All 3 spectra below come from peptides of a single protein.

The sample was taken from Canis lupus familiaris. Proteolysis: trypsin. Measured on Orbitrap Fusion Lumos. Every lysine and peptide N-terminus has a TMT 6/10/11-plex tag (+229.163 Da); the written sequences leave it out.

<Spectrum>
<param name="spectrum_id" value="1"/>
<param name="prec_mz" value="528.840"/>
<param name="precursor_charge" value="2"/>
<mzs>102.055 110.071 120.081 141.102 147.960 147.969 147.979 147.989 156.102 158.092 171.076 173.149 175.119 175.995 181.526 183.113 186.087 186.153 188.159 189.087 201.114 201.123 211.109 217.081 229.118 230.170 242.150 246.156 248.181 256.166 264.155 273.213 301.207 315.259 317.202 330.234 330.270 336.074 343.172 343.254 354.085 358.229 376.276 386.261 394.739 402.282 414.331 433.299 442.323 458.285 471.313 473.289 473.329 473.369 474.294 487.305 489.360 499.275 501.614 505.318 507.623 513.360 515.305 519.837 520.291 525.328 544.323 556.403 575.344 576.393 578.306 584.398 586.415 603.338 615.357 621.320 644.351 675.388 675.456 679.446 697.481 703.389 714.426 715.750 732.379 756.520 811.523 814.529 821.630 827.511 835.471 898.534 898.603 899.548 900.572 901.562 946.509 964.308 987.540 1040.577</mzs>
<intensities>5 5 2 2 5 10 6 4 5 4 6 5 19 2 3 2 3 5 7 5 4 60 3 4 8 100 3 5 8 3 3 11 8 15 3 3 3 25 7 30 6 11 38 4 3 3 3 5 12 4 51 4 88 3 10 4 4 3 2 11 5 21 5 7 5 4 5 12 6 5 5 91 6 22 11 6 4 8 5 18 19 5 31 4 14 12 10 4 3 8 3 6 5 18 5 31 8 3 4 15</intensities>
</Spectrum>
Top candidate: IVAALNAR
ID confidence: 99%
Annotated peaks: 175.119 -> y1, 246.156 -> y2, 544.323 -> y5, 615.357 -> y6, 714.426 -> y7, 343.254 -> b1, 442.323 -> b2, 513.360 -> b3, 584.398 -> b4, 697.481 -> b5, 811.523 -> b6, 158.092 -> y1-NH3, 343.172 -> y3-NH3, 315.259 -> a1, 414.331 -> a2, 556.403 -> a4, 519.837 -> p-H2O++, 242.150 -> int. VAA, 256.166 -> int. AAL, 230.170 -> intact tag

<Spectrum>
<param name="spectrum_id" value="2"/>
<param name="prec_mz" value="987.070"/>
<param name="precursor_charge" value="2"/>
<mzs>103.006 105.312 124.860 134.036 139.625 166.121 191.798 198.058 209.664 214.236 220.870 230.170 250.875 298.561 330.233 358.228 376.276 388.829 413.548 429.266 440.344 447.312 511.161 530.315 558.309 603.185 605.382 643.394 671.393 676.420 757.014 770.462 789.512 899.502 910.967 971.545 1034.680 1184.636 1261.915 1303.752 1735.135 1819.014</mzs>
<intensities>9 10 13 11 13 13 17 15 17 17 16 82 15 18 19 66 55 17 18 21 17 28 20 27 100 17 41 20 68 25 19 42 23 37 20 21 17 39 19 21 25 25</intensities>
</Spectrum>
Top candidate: QAEIVEAVDIASAAK
ID confidence: 99%
Annotated peaks: 376.276 -> y1, 447.312 -> y2, 605.382 -> y4, 676.420 -> y5, 358.228 -> b1, 429.266 -> b2, 558.309 -> b3, 671.393 -> b4, 770.462 -> b5, 899.502 -> b6, 1184.636 -> b9, 330.233 -> a1, 530.315 -> a3, 643.394 -> a4, 230.170 -> intact tag

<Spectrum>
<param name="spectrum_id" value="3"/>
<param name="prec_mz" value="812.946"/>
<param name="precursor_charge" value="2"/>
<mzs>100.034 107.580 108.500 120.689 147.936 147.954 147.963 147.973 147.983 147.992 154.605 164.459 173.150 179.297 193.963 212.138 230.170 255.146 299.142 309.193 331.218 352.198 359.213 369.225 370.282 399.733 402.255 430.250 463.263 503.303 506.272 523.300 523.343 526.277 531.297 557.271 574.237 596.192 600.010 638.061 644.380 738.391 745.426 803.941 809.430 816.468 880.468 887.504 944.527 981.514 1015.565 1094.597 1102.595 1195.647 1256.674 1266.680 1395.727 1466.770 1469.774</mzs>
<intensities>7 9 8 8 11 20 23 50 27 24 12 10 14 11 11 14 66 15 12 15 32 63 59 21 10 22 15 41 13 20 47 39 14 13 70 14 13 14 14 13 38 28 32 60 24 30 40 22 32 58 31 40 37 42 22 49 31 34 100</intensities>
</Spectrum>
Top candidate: EATLTAAGASPGPPR
ID confidence: 99%
Annotated peaks: 369.225 -> y3, 523.300 -> y5, 738.391 -> y8, 809.430 -> y9, 880.468 -> y10, 981.514 -> y11, 1094.597 -> y12, 1195.647 -> y13, 1266.680 -> y14, 359.213 -> b1, 430.250 -> b2, 531.297 -> b3, 644.380 -> b4, 745.426 -> b5, 816.468 -> b6, 887.504 -> b7, 944.527 -> b8, 1015.565 -> b9, 1102.595 -> b10, 1256.674 -> b12, 255.146 -> y2-NH3, 352.198 -> y3-NH3, 506.272 -> y5-NH3, 331.218 -> a1, 402.255 -> a2, 503.303 -> a3, 803.941 -> p-H2O++, 230.170 -> intact tag

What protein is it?
WD repeat-containing protein 46 (WDR46, Q5TJE7).

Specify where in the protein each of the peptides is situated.
EATLTAAGASPGPPR (32-46), QAEIVEAVDIASAAK (174-188), IVAALNAR (310-317).

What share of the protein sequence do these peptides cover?
6%, that is 38 of 612 residues.